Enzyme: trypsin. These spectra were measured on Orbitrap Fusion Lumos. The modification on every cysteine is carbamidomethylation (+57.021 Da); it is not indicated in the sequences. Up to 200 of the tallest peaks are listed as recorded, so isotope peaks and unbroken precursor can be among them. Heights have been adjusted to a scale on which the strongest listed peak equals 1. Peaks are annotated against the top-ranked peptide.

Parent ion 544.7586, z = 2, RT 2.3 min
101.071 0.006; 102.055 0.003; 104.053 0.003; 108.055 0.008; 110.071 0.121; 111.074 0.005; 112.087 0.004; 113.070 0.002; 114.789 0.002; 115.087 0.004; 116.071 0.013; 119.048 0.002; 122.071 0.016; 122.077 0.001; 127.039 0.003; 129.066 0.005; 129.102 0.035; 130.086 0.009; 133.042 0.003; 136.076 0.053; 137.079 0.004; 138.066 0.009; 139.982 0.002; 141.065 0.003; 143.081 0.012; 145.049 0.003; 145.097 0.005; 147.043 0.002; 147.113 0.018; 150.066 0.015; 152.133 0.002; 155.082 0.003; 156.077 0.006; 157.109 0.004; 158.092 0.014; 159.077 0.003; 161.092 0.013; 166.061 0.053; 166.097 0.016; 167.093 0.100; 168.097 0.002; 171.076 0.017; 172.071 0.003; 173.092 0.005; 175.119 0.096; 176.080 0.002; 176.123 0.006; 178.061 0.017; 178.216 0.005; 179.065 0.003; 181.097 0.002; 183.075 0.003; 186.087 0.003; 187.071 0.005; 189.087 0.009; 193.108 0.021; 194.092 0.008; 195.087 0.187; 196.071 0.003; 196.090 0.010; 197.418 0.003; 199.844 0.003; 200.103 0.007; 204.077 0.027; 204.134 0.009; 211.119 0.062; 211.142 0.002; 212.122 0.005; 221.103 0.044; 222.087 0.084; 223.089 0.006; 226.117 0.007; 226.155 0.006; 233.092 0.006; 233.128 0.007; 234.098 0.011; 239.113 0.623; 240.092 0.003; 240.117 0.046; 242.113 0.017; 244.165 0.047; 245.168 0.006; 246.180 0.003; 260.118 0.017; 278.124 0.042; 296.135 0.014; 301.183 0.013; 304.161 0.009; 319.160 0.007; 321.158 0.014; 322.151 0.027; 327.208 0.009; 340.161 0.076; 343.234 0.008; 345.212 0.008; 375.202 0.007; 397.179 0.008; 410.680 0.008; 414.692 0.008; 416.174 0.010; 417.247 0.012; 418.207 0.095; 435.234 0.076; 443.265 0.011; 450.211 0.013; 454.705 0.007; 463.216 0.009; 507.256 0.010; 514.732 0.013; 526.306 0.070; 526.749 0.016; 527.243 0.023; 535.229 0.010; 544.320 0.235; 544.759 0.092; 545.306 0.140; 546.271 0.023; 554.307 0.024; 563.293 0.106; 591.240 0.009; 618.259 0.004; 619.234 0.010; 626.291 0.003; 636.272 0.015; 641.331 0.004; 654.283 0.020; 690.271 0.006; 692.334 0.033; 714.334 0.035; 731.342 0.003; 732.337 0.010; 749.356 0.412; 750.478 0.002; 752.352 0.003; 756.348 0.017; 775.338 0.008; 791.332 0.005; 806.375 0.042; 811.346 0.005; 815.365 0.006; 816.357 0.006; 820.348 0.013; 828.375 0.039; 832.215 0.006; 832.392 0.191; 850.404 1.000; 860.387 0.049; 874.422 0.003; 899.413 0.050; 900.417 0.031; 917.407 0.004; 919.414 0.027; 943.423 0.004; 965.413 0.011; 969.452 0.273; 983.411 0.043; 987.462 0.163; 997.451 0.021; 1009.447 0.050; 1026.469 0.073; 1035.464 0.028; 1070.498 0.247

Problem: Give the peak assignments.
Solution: 175.119 [y1] | 435.234 [y3] | 563.293 [y4] | 692.334 [y5] | 749.356 [y6] | 850.404 [y7] | 987.462 [y8] | 239.113 [b2] | 340.161 [b3] | 397.179 [b4] | 654.283 [b6] | 157.109 [y1-H2O] | 158.092 [y1-NH3] | 321.158 [y2-NH3] | 418.207 [y3-NH3] | 731.342 [y6-H2O] | 732.337 [y6-NH3] | 832.392 [y7-H2O] | 969.452 [y8-H2O] | 221.103 [b2-H2O] | 322.151 [b3-H2O] | 636.272 [b6-H2O] | 211.119 [a2] | 626.291 [a6] | 544.759 [precursor^2] | 141.065 [internal TG-H2O] | 159.077 [internal TG] | 187.071 [internal GE] | 226.117 [internal QP] | 278.124 [internal HTG-H2O] | 296.135 [internal HTG] | 416.174 [internal TGEQ] | 101.071 [Imm-Q] | 102.055 [Imm-E] | 110.071 [Imm-H] | 112.087 [Imm-R-NH3] | 136.076 [Imm-Y] | 111.074 [Imm-H M+1] | 137.079 [Imm-Y M+1] | 176.123 [y1 M+1] | 212.122 [a2 M+1] | 240.117 [b2 M+1]

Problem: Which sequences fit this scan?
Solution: THTGEQPYR
Confidence: very strong
Lower-ranked matches: none

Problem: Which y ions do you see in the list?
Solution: y1, y3, y4, y5, y6, y7 and y8.

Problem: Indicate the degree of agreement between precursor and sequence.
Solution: Calculation gives m/z 544.7596, hence an error of -1.9 ppm.